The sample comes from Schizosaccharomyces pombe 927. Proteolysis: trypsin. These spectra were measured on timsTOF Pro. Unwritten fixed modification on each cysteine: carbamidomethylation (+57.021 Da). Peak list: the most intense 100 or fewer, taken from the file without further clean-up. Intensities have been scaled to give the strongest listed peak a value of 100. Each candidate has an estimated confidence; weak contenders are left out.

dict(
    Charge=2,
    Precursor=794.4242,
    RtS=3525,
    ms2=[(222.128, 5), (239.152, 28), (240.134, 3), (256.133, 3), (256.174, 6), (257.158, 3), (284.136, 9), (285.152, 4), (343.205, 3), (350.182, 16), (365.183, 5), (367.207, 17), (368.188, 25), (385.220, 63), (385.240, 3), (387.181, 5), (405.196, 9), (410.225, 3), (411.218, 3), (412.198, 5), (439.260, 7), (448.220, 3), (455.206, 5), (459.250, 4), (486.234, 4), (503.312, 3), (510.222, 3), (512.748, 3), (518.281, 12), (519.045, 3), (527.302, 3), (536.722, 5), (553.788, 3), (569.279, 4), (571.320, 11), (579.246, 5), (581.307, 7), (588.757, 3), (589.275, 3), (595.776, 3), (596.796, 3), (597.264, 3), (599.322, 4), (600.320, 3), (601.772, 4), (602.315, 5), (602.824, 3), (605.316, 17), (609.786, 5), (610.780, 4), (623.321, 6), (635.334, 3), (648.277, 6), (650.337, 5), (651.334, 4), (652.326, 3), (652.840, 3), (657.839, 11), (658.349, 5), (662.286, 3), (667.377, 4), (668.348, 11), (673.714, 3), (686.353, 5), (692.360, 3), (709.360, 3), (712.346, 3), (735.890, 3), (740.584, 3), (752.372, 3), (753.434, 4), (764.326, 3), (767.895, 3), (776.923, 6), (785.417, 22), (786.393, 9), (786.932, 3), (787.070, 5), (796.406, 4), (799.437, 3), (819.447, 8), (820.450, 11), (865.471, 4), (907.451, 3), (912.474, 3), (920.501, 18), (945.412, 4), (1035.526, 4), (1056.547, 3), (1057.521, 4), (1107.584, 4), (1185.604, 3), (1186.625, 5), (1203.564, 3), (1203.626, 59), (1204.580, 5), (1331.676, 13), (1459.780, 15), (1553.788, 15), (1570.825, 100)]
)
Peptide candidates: {"QKQPWTTLSIEEK": "very strong"}
Monoisotopic mass: 1586.8304 Da
Precursor mass error: +2.2 ppm
Bond coverage: 9 of 12
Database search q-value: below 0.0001
From protein: Cytochrome c oxidase polypeptide 5, mitochondrial (cox5, O74988)
Protein's organism: Schizosaccharomyces pombe
Measured neutral mass: 1586.834 Da
Explained peaks: 239.152 (b2-H2O), 240.134 (b2-NH3), 257.158 (b2), 284.136 (int PW), 367.207 (b3-H2O), 368.188 (b3-NH3), 385.220 (b3), 387.181 (y3-H2O), 405.196 (y3), 410.225 (y7^2+), 412.198 (int QPW), 486.234 (int PWTT), 518.281 (y4), 553.788 (y9^2+), 599.322 (int PWTTL), 600.320 (int PWTTL iso1), 602.315 (y10^2+), 605.316 (y5), 650.337 (b5-H2O), 657.839 (y11-NH3^2+), 668.348 (b5), 686.353 (int PWTTLS), 752.372 (b6-NH3), 785.417 (precursor-H2O^2+), 819.447 (y7), 920.501 (y8), 1185.604 (y10-H2O), 1203.626 (y10), 1331.676 (y11), 1459.780 (y12)